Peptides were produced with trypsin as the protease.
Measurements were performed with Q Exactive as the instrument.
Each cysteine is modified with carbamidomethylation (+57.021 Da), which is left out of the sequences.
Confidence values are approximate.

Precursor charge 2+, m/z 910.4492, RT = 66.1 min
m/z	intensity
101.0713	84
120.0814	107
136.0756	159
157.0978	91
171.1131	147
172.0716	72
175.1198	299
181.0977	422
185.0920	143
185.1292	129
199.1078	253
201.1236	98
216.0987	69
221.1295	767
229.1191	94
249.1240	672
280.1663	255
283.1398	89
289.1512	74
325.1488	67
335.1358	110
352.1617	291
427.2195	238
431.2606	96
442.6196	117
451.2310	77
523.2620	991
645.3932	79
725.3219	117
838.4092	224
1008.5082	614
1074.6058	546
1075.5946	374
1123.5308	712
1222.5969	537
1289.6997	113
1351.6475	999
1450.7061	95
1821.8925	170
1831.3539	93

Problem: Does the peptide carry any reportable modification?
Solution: Modifications to report: none.

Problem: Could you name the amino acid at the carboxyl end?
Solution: That is arginine (R).

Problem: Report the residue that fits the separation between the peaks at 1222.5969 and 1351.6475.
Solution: Measured gap 129.0506 versus residue mass 129.0426: a match to glutamate (E).

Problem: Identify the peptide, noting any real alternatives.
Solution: GNPTVEVDVALSDGSFGR, 0.99

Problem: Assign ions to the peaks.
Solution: 120.0814 (imm. F), 171.1131 (int(VA)), 172.0716 (b2), 175.1198 (y1), 181.0977 (int(PT-18)), 185.1292 (int(AL)), 199.1078 (int(PT)), 201.1236 (int(TV)), 229.1191 (int(VE)), 352.1617 (b4-18), 427.2195 (int(PTVE)), 451.2310 (b5-18), 523.2620 (y5), 725.3219 (y7), 838.4092 (y8), 1008.5082 (y10), 1123.5308 (y11), 1222.5969 (y12), 1351.6475 (y13), 1450.7061 (y14)

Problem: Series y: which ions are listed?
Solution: y1, y5, y7, y8, y10, y11, y12, y13 and y14.